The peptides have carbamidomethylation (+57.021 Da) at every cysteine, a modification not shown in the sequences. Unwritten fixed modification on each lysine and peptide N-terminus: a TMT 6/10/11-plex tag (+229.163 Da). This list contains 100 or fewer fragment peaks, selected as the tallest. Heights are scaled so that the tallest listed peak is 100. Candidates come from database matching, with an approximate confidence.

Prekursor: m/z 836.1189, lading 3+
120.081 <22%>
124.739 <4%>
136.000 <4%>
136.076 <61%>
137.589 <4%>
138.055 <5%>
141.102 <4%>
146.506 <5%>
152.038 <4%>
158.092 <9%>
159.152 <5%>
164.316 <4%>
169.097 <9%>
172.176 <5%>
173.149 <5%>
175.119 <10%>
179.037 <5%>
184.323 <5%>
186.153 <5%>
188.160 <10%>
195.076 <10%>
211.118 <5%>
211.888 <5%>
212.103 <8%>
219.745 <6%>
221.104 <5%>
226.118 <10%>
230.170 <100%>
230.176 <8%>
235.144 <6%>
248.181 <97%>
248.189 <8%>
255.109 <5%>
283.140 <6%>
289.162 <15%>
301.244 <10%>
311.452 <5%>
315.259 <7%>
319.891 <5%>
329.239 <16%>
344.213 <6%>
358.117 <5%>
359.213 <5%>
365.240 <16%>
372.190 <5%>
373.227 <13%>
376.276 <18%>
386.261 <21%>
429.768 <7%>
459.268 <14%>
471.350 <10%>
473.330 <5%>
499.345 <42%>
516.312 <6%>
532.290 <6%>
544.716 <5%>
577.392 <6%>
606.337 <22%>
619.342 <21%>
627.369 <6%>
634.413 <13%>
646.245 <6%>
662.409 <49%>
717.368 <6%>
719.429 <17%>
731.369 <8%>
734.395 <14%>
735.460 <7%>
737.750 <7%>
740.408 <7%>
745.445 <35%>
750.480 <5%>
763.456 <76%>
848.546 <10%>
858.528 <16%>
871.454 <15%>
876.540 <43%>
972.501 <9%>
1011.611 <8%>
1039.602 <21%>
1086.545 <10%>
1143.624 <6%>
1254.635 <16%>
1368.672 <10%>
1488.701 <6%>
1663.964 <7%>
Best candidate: VGLYTIYVNPANTHQFAVGGR
Estimated confidence: 99%
Modifications: only the fixed ones
Theoretical neutral mass: 2505.3331 Da
Share of listed intensity explained: 62%
Bonds covered: 17 of 20
Precursor neutral mass: 2505.335 Da
Order taken from the database: P10-A11, A17-V18
Fragment ions: Imm-F = 120.081, Imm-Y = 136.076, internal PA-28 = 141.102, y1-17 = 158.092, internal PA = 169.097, y1 = 175.119, internal NP = 212.103, intact tag = 230.170, internal NPA = 283.140, y3 = 289.162, a1 = 301.244, b1 = 329.239, b2 = 386.261, y5 = 459.268, a3 = 471.350, b3 = 499.345, y6 = 606.337, a4 = 634.413, b4 = 662.409, y7-17 = 717.368, y7 = 734.395, a5 = 735.460, b5-18 = 745.445, b5 = 763.456, a6 = 848.546, b6-18 = 858.528, y8 = 871.454, b6 = 876.540, y9 = 972.501, a7 = 1011.611, b7 = 1039.602, y10 = 1086.545, y12 = 1254.635, y13 = 1368.672

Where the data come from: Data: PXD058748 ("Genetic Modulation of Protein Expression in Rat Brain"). The biological source of the sample is Rattus norvegicus. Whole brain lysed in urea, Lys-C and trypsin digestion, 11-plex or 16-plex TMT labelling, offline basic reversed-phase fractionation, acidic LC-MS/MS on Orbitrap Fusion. Recorded for this sample: material: whole brain. The proteins had been digested by trypsin. The fragmentation method was HCD, and the measurements were made on Orbitrap Fusion.